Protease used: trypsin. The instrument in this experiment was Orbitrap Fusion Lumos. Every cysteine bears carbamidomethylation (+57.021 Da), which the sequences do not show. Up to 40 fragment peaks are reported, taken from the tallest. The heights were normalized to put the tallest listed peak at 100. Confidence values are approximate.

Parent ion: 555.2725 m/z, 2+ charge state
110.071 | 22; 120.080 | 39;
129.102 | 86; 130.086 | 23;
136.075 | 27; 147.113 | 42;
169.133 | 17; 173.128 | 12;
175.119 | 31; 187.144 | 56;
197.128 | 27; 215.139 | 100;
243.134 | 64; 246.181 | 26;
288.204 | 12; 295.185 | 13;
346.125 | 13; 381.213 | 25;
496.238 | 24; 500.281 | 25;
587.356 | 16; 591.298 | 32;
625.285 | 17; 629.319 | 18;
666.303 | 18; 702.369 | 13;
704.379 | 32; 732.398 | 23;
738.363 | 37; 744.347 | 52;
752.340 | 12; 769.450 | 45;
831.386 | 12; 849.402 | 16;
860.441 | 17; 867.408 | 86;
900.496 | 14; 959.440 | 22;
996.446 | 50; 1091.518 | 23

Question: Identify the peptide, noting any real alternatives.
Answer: LEELEDFSK (99%)

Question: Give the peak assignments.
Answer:
147.11 → y1 +K
381.21 → y3 +FS
496.24 → y4 +D
625.29 → y5 +E
738.36 → y6 +L
867.41 → y7 +E
996.45 → y8 +E
243.13 → b2 +LE
129.10 → y1-H2O
130.09 → y1-NH3
849.40 → y7-H2O
215.14 → a2
120.08 → imm(F)

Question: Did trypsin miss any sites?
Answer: Count: 0.